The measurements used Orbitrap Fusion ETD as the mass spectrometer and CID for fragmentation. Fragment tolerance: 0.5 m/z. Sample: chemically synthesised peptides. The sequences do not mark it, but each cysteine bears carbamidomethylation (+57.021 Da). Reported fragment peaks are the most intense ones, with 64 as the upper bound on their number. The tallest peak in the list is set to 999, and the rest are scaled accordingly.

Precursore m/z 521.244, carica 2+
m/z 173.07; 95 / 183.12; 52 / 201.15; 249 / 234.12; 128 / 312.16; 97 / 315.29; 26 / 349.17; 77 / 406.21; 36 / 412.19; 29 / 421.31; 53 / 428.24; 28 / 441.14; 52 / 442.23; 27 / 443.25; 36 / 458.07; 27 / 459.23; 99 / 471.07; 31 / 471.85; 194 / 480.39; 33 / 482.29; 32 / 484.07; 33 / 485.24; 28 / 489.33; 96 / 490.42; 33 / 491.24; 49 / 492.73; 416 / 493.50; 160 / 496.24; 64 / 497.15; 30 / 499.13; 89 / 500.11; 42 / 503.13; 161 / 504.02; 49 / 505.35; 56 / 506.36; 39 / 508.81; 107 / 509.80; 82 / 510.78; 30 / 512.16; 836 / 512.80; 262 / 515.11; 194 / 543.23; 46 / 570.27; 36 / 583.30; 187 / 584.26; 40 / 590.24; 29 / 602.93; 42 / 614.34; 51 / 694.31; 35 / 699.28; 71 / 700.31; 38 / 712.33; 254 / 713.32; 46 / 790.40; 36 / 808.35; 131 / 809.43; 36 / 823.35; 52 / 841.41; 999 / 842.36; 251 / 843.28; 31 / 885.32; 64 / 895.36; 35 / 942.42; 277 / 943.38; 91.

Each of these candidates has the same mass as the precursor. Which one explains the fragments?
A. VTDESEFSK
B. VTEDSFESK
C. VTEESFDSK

C fits best. How many b and y ions match? 9 for A, 10 for B and 13 for C.

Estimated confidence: very strong
Assigned peaks: 234.12 is y2; 349.17 is y3; 496.24 is y4; 583.30 is y5; 712.33 is y6; 841.41 is y7; 942.42 is y8; 471.85 is y8++; 201.15 is b2; 459.23 is b4; 808.35 is b7; 895.36 is b8; 694.31 is y6-H2O; 823.35 is y7-H2O; 183.12 is b2-H2O; 312.16 is b3-H2O; 441.14 is b4-H2O; 790.40 is b7-H2O; 173.07 is a2; 512.16 is precursor-H2O++; 584.26 is y5 M+1; 713.32 is y6 M+1; 809.43 is b7 M+1; 842.36 is y7 M+1; 943.38 is y8 M+1